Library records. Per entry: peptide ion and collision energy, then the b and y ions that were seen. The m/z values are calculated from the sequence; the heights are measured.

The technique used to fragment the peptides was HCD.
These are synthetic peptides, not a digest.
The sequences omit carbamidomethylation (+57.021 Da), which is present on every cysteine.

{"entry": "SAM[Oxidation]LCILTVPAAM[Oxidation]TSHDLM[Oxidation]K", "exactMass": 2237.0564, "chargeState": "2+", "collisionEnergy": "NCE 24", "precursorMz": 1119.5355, "peaks": [[1233.5602, 9999, "y11"], [805.3947, 1417, "b7"], [1005.5107, 1277, "b9"], [1546.7604, 1219, "y14"], [1433.6763, 1218, "y13"], [692.3106, 989, "b6"], [579.2265, 826, "b5"], [1332.6287, 823, "y12"], [906.4423, 587, "b8"], [306.1118, 578, "b3"], [1819.8751, 473, "y16"], [419.1959, 438, "b4"], [994.4332, 435, "y8"], [147.1128, 378, "y1"]]}

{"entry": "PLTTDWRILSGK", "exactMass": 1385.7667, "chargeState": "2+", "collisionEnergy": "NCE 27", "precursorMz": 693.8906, "peaks": [[1176.6372, 9999, "y10"], [588.8222, 8837, "y10²⁺"], [859.5148, 7646, "y7"], [211.1441, 6537, "b2"], [528.2664, 4426, "b5"], [291.1663, 4370, "y3"], [645.3643, 4111, "y11²⁺"], [1075.5895, 3554, "y9"], [1096.6150, 3217, "b9"], [312.1918, 3174, "b3"], [974.5418, 2380, "y8"], [204.1343, 2317, "y2"], [1289.7212, 1604, "y11"], [1183.6470, 1422, "b10"], [404.2504, 1186, "y4"], [147.1128, 1126, "y1"], [983.5309, 1080, "b8"], [1240.6685, 853, "b11"], [620.8379, 852, "b11²⁺"], [870.4468, 825, "b7"], [673.4355, 799, "y6"], [517.3344, 690, "y5"], [548.8111, 597, "b9²⁺"], [592.3271, 505, "b10²⁺"], [413.2395, 485, "b4"], [492.2691, 456, "b8²⁺"], [430.2610, 360, "y7²⁺"], [538.2984, 339, "y9²⁺"], [714.3457, 281, "b6"], [435.7271, 234, "b7²⁺"]]}

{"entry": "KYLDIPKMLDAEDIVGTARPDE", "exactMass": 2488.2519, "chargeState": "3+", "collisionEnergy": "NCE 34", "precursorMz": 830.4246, "peaks": [[745.3475, 9999, "y7"], [844.4159, 6347, "y8"], [633.3607, 3401, "b5"], [766.8869, 2859, "b13²⁺"], [520.2766, 1593, "b4"], [688.3260, 1493, "y6"], [360.1401, 1452, "y3"], [957.5000, 1438, "y9"], [1072.5270, 1389, "y10"], [405.2496, 1178, "b3"], [292.1656, 1127, "b2"], [587.2784, 909, "y5"], [928.9565, 688, "y17²⁺"], [516.2413, 649, "y4"], [1201.5696, 553, "y11"], [148.0604, 488, "y1"], [609.3336, 485, "b10²⁺"], [1272.6067, 466, "y12"], [985.4986, 360, "y18²⁺"], [823.4289, 335, "b14²⁺"], [551.8201, 333, "b9²⁺"], [709.3734, 304, "b12²⁺"], [1387.6335, 272, "y13"], [495.2781, 260, "b8²⁺"], [1102.6329, 240, "b9"], [730.4134, 238, "b6"], [858.5084, 229, "b7"], [644.8521, 229, "b11²⁺"], [989.5488, 224, "b8"], [263.0874, 193, "y2"], [1217.6599, 147, "b10"], [1099.5541, 140, "y20²⁺"], [1065.5668, 112, "b19²⁺"], [880.4302, 111, "y16²⁺"], [872.9631, 81, "b15²⁺"], [422.7116, 61, "y8²⁺"]]}

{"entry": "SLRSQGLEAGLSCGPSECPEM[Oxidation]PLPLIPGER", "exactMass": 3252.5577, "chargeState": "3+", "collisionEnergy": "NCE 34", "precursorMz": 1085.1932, "peaks": [[458.2358, 9999, "y4"], [781.4567, 4392, "y7"], [991.5935, 3161, "y9"], [871.4632, 1193, "b8"], [571.3198, 1029, "y5"], [1112.6058, 863, "b11"], [572.3151, 781, "b5"], [175.1190, 739, "y1"], [942.5003, 703, "b9"], [999.5218, 598, "b10"], [1364.7242, 586, "y12"], [742.4206, 582, "b7"], [1416.6899, 528, "b14"], [1199.6378, 525, "b12"], [357.2245, 371, "b3"], [1359.6686, 349, "b13"], [391.2320, 302, "y7²⁺"], [1729.8174, 267, "b17"], [1138.6289, 261, "y10"], [894.5407, 240, "y8"], [682.8658, 234, "y12²⁺"], [684.4039, 226, "y6"], [629.3365, 223, "b6"], [361.1830, 220, "y3"], [1524.7549, 145, "y13"], [500.2645, 138, "b10²⁺"], [1192.0582, 136, "y22²⁺"], [1889.8480, 136, "b18"], [444.2565, 130, "b4"], [1058.4753, 102, "b20²⁺"], [1267.6715, 93, "y11"], [569.8181, 85, "y10²⁺"], [181.0951, 83, "y3²⁺"], [865.4124, 69, "b17²⁺"], [762.8811, 68, "y13²⁺"], [1600.7748, 68, "b16"], [304.1616, 56, "y2"], [436.2352, 51, "b8²⁺"], [201.1234, 51, "b2"], [600.3226, 49, "b12²⁺"], [496.3004, 43, "y9²⁺"]]}

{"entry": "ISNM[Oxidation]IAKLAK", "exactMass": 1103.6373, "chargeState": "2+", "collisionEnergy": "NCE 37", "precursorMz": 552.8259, "peaks": [[147.1128, 9999, "y1"], [530.3661, 7450, "y5"], [218.1499, 6894, "y2"], [643.4501, 6020, "y6"], [496.2839, 5019, "y9²⁺"], [201.1234, 4404, "b2"], [331.2340, 4177, "y3"], [459.3289, 3208, "y4"], [462.2017, 3071, "b4"], [395.7464, 2228, "y7²⁺"], [315.1663, 2141, "b3"], [991.5605, 1943, "y9"], [904.5284, 1714, "y8"], [774.4178, 1495, "b7"], [452.7679, 708, "y8²⁺"]]}

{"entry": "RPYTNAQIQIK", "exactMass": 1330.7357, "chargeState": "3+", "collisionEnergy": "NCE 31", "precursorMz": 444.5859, "peaks": [[632.3151, 9999, "b5"], [501.3395, 8193, "y4"], [254.1611, 5952, "b2"], [703.3522, 5414, "b6"], [260.1969, 4731, "y2"], [147.1128, 3996, "y1"], [629.3981, 2932, "y5"], [518.2722, 2920, "b4"], [388.2554, 2084, "y3"], [831.4108, 1555, "b7"], [700.4352, 1344, "y6"], [316.6612, 407, "b5²⁺"]]}

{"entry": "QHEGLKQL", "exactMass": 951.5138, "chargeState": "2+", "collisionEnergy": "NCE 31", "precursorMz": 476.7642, "peaks": [[260.1605, 9999, "y2"], [411.2169, 9662, "b7²⁺"], [388.2554, 8290, "y3"], [347.1876, 8232, "b6²⁺"], [687.4036, 6806, "y6"], [565.2729, 6772, "b5"], [412.7349, 6703, "y7²⁺"], [266.1248, 6406, "b2"], [132.1019, 5912, "y1"], [558.3610, 5097, "y5"], [395.1674, 3772, "b3"], [693.3679, 3178, "b6"], [452.1888, 1376, "b4"], [824.4625, 1321, "y7"], [821.4265, 1185, "b7"], [501.3395, 903, "y4"]]}

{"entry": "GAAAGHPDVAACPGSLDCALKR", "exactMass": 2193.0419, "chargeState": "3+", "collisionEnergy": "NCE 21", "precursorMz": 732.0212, "peaks": [[865.4216, 9999, "y16²⁺"], [558.7952, 9037, "y10²⁺"], [465.2205, 6000, "b6"], [1116.5830, 5205, "y10"], [1078.4735, 3264, "b12"], [918.4428, 3176, "b11"], [962.4619, 2037, "y18²⁺"], [324.1865, 2025, "y5²⁺"], [638.8105, 1654, "y11²⁺"], [539.7404, 1389, "b12²⁺"], [875.4767, 1365, "y7"], [459.7250, 1315, "b11²⁺"], [660.2935, 1279, "b15²⁺"], [847.4057, 1081, "b10"], [762.3927, 1072, "y6"], [175.1190, 991, "y1"], [674.3290, 934, "y12²⁺"], [1019.5302, 931, "y9"], [933.9511, 842, "y17²⁺"], [709.8476, 715, "y13²⁺"], [647.3657, 686, "y5"], [997.9804, 657, "y19²⁺"]]}